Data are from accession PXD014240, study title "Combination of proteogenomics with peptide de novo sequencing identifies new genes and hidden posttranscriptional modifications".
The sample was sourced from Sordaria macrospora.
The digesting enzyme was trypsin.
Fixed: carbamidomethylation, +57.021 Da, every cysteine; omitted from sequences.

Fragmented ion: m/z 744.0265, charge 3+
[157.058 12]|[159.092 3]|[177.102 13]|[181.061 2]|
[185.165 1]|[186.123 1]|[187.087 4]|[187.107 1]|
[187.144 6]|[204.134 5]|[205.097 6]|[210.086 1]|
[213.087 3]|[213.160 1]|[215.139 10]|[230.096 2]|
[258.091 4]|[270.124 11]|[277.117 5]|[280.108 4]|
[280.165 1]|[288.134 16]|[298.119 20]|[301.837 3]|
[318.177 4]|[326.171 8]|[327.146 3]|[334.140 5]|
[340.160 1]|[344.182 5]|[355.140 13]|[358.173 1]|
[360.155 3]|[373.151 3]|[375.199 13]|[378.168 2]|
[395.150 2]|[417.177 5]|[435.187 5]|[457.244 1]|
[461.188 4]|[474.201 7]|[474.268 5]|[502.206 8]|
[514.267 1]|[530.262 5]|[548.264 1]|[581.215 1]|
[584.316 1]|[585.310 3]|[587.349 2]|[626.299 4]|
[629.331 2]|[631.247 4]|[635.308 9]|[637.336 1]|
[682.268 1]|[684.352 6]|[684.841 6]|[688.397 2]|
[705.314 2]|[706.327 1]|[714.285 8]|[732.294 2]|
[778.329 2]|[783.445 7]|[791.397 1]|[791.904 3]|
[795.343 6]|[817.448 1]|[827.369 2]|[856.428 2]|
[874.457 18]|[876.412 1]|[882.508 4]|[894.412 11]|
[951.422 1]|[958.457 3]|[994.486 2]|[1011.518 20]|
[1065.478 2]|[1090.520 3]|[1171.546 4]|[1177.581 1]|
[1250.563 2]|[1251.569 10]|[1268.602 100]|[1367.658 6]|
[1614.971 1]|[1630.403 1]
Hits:
* EWGFETIVPCHGETIVGNGK - 99%
Molecular formula: C99H148N26O31S; Precursor error: +2.3 ppm; Backbone bonds with an ion: 14 of 19; From protein: Beta-lactamase-like protein (SMACR_01340, A0A8S8ZW49); Location: 343-362; Protein's organism: Sordaria macrospora; Residues whose order the peaks leave open: E1-G3, F4-E5, T6-I7, G19-K20
Ion assignments: 159.092 imm W, 177.102 int. GF-CO, 185.165 int. IV-CO, 186.123 y2-H2O, 187.107 y2-NH3, 187.144 int. TI-CO, 204.134 y2, 205.097 int. GF, 213.160 int. IV, 215.139 int. TI, 230.096 int. PC-CO, 258.091 int. PC, 277.117 int. FE, 288.134 a2, 298.119 b2-H2O, 318.177 y3, 326.171 int. ETI-H2O, 334.140 int. GFE, 344.182 int. ETI, 355.140 b3-H2O, 358.173 y4-NH3, 360.155 int. FET-H2O, 373.151 b3, 375.199 y4, 378.168 int. FET, 395.150 int. PCH, 435.187 int. GFET, 457.244 y5-NH3, 474.268 y5, 502.206 b4-H2O, 581.215 int. PCHGE, 587.349 y6, 626.299 y12-NH3^2+, 631.247 b5-H2O, 684.352 y13^2+, 688.397 y7, 732.294 b6-H2O, 791.397 y15^2+, 817.448 y8, 874.457 y9, 994.486 y10-NH3, 1011.518 y10, 1171.546 y11, 1251.569 y12-NH3, 1268.602 y12, 1367.658 y13